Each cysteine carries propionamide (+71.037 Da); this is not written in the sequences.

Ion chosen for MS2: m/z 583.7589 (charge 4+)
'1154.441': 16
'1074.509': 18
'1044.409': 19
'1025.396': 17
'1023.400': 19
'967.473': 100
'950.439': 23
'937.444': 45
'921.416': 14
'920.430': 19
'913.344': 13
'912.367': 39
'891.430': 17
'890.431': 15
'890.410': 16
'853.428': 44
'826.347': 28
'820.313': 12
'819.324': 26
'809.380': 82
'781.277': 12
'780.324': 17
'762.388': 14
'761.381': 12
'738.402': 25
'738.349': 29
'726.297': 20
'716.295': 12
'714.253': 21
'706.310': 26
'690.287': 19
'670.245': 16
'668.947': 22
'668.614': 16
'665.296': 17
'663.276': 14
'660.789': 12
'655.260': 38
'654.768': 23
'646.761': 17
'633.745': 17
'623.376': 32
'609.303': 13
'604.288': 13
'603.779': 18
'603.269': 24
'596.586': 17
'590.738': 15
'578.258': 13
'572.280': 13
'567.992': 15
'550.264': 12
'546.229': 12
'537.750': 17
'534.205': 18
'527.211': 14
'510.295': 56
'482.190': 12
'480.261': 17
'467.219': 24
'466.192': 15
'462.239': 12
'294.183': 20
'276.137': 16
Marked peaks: y_2 = 294.183, y_3 = 480.261, y_4 = 609.303, y_5 = 738.349, y_6 = 809.380, y_7 = 937.444, y_8 = 1074.509, y_8²⁺ = 537.750, y_9²⁺ = 603.269, y_10²⁺ = 660.789, y_14³⁺ = 596.586, y_16³⁺ = 668.614, y_17³⁺ = 706.310, y_7-NH3 = 920.430, y_11-NH3²⁺ = 716.295, b_6-NH3 = 665.296, y_16³⁺+i = 668.947
What it could be:
1) SQLESHSDQN(+0.98)MHQAEEWFK	toss-up, 60%
2) SQLESHSDQNMHQAEEWFK at M+1	long shot, 30%
3) SQ(+0.98)LESHSDQNMHQAEEWFK	long shot, 5%
Source protein: Neurofilament medium polypeptide (NEFM, P07197); Organism: Homo sapiens

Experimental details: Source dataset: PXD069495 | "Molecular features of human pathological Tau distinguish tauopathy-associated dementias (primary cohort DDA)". The sample under study is from Homo sapiens. Protein digestion was performed with trypsin. Measured on timsTOF Pro.